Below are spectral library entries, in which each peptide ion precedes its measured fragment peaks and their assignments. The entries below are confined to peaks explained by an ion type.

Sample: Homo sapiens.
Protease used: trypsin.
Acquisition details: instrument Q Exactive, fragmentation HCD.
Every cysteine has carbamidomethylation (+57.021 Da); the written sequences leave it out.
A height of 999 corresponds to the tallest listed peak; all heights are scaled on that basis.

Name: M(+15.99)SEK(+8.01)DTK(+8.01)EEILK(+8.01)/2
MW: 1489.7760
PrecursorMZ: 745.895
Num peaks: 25
102.056 85 imm(E)
137.117 999 y1-H2O
155.127 729 y1
171.077 117 b2-CH4SO
207.082 140 a2
235.075 410 b2
243.134 184 EI internal
259.091 89 EE internal
268.211 771 y2
300.119 107 b3-CH4SO
364.117 249 b3
381.295 111 y3
491.232 87 b8^2
555.751 202 b9^2
603.288 80 b10-H2O^2
612.293 341 b10^2
615.253 171 b5
672.380 92 y11^2
713.898 997 p-CH4SO^2
736.888 262 p-H2O^2
876.532 242 y7
991.564 354 y8
1127.682 97 y9
1159.576 107 b10-CH4SO
1223.573 108 b10
Estimated confidence: 99%